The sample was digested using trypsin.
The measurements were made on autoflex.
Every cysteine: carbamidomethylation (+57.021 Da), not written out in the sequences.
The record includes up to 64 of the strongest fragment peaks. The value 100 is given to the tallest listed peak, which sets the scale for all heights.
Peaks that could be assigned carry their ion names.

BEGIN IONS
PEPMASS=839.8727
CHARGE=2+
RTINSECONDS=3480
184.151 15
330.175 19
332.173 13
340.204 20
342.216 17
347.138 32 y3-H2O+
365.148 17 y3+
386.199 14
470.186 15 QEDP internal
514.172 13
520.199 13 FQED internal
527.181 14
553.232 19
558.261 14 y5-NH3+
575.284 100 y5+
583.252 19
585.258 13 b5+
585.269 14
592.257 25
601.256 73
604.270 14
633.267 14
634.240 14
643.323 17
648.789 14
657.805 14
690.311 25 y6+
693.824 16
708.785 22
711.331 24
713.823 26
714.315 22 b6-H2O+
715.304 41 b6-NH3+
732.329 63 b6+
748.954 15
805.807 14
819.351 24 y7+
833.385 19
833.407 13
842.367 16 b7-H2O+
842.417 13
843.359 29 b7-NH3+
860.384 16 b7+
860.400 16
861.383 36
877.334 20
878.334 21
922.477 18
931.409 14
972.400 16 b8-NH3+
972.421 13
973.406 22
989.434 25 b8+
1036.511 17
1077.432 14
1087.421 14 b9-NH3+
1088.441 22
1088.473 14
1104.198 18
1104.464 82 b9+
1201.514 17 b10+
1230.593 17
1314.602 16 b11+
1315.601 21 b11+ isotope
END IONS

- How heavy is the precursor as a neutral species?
  1677.731 Da, the result of (m/z minus 1.00728) times 2.

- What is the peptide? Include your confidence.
  1. NLQDNFQEDPIQMS - 0.99

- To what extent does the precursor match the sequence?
  The m/z should be 839.8725 in theory, so the error is +0.2 ppm.

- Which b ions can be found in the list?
  b5, b6, b7, b8, b9, b10 and b11.

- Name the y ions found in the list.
  y3, y5, y6 and y7.

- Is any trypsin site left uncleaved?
  No.